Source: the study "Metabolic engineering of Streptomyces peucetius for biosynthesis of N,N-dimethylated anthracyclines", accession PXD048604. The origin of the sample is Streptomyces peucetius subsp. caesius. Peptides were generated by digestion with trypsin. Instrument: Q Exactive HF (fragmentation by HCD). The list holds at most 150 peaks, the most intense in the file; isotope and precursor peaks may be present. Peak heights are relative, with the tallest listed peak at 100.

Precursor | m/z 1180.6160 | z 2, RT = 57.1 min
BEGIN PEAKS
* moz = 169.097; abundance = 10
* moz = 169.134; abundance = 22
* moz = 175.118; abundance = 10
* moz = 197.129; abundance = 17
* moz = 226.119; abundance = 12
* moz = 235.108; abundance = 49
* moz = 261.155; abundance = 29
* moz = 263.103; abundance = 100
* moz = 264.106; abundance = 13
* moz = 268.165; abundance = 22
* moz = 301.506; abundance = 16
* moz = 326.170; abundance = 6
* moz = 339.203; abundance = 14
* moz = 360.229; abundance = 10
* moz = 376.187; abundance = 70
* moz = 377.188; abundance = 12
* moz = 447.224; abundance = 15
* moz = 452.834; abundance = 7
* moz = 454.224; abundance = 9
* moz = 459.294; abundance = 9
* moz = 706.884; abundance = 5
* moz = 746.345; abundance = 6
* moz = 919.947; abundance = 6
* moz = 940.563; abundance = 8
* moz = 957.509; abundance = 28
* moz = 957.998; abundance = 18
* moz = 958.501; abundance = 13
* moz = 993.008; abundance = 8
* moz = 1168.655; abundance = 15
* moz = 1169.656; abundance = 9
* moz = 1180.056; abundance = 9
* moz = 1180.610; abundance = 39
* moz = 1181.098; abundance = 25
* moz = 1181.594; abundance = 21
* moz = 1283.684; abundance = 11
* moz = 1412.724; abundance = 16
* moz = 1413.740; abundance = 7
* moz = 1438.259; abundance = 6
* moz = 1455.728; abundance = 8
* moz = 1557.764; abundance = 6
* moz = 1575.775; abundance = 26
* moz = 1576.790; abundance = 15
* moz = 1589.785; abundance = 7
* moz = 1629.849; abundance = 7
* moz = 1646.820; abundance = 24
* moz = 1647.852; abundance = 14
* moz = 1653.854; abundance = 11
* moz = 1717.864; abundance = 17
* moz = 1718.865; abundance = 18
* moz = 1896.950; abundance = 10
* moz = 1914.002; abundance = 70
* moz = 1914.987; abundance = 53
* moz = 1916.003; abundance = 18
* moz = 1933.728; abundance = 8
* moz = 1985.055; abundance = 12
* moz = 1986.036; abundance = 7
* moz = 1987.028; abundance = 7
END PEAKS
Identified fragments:
- y2, 261.155
- y3, 360.229
- y4, 459.294
- y8, 940.563
- y10, 1168.655
- y11, 1283.684
- y12, 1412.724
- y12++, 706.884
- y13, 1575.775
- y14, 1646.820
- y15, 1717.864
- y17, 1914.002
- y17++, 957.509
- y18, 1985.055
- y18++, 993.008
- b2, 263.103
- b3, 376.187
- b4, 447.224
- y13-H2O, 1557.764
- y17-NH3, 1896.950
- a2, 235.108
- prec++, 1180.610
- int AP, 169.097
- int PV-CO, 169.134
- int PV, 197.129
- int APV, 268.165
- int PVE, 326.170
- int APVA, 339.203
- b2 isotope, 264.106
- b3 isotope, 377.188
- y10 isotope, 1169.656
- y13 isotope, 1576.790
- y15 isotope, 1718.865
Match: DFLAPVAAYEDVERPVEVVNK
Certainty: near certain
Modified residues: none
Precursor error: +4.9 ppm
Bonds covered: 13 of 20
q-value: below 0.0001
Order taken from the database: D1-F2, P5-V6, V12-E13, R14-E17, N20-K21